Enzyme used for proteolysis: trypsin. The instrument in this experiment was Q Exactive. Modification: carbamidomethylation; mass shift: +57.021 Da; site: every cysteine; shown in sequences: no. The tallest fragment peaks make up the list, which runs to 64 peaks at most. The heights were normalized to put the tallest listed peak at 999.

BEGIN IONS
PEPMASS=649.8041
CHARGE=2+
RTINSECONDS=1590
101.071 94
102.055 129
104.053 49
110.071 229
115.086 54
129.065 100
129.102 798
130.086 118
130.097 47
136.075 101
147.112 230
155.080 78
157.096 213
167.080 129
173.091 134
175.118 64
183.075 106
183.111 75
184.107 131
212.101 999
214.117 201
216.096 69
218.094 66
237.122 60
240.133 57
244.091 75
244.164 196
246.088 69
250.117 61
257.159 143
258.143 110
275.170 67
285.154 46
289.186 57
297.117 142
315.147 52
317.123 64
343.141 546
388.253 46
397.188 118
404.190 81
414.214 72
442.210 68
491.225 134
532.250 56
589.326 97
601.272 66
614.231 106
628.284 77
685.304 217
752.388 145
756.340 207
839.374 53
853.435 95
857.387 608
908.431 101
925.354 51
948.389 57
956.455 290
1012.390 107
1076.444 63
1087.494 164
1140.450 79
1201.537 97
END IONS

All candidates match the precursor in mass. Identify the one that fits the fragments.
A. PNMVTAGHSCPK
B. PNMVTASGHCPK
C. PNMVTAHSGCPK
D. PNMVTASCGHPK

A, which is PNMVTAGHSCPK. Compare the matched b and y ions: 15 for A, 13 for B, 13 for C and 12 for D.

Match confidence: almost certain, 99%
Peak identities: 101.071 [internal-AG-CO], 104.053 [M immonium], 110.071 [H immonium], 129.065 [internal-AG], 129.102 [y1-H2O], 130.086 [y1-NH3], 147.112 [y1], 155.080 [internal-TA-H2O], 173.091 [internal-TA], 184.107 [a2], 212.101 [b2], 218.094 [internal-NM-CO], 244.164 [y2], 246.088 [internal-NM], 315.147 [a3], 343.141 [b3], 404.190 [y3], 414.214 [a4], 442.210 [b4], 491.225 [y4], 601.272 [y11++], 628.284 [y5], 685.304 [y6], 756.340 [y7], 839.374 [y8-H2O], 857.387 [y8], 956.455 [y9], 1087.494 [y10], 1201.537 [y11]